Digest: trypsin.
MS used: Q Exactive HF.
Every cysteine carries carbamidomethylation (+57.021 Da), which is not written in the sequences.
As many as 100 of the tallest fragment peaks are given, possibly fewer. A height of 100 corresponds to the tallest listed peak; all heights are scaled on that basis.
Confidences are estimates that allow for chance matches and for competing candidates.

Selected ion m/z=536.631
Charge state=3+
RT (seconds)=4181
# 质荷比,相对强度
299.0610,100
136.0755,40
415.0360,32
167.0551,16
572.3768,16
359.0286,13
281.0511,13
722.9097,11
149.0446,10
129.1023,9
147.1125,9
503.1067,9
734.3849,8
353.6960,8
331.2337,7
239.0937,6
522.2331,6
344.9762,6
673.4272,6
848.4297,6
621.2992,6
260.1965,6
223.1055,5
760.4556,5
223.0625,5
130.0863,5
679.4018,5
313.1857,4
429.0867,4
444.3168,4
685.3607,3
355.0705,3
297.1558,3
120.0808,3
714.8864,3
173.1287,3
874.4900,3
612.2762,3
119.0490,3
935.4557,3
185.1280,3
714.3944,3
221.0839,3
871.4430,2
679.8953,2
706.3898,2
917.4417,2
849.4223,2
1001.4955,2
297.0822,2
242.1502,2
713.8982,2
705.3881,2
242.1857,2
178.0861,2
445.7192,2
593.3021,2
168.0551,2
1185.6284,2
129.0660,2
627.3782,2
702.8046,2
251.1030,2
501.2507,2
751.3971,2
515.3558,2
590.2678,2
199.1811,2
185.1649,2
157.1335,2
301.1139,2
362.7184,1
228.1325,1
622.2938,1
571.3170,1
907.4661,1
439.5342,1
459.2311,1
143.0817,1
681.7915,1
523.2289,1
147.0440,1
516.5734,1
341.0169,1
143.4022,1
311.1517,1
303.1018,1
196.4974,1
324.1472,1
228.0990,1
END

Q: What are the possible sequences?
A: YSDRVLNSTGALALK, 99%

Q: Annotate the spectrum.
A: {"147.1125": "y1", "260.1965": "y2", "331.2337": "y3", "444.3168": "y4", "515.3558": "y5", "572.3768": "y6", "673.4272": "y7", "760.4556": "y8", "874.4900": "y9", "679.4018": "y13(2+)", "722.9097": "y14(2+)", "251.1030": "b2", "522.2331": "b4", "621.2992": "b5", "311.1517": "b5(2+)", "734.3849": "b6", "848.4297": "b7", "935.4557": "b8", "129.1023": "y1-H2O", "130.0863": "y1-NH3", "242.1857": "y2-H2O", "713.8982": "y14-H2O(2+)", "714.3944": "y14-NH3(2+)", "917.4417": "b8-H2O", "459.2311": "b8-H2O(2+)", "223.1055": "a2", "593.3021": "a5", "706.3898": "a6", "907.4661": "a8", "242.1502": "int(GAL)", "313.1857": "int(GALA)", "136.0755": "immonium Y"}

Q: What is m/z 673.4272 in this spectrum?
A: The annotation at m/z 673.4272 is y7, which stands for the last 7 residues (TGALALK), charge 1+.

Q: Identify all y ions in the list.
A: y1, y2, y3, y4, y5, y6, y7, y8, y9, y13 and y14.

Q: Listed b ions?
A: b2, b4, b5, b6, b7 and b8.

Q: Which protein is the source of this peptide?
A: Dihydrolipoyl dehydrogenase (BATR1942_05075, A0ABM5LVS4), residues 159 to 173.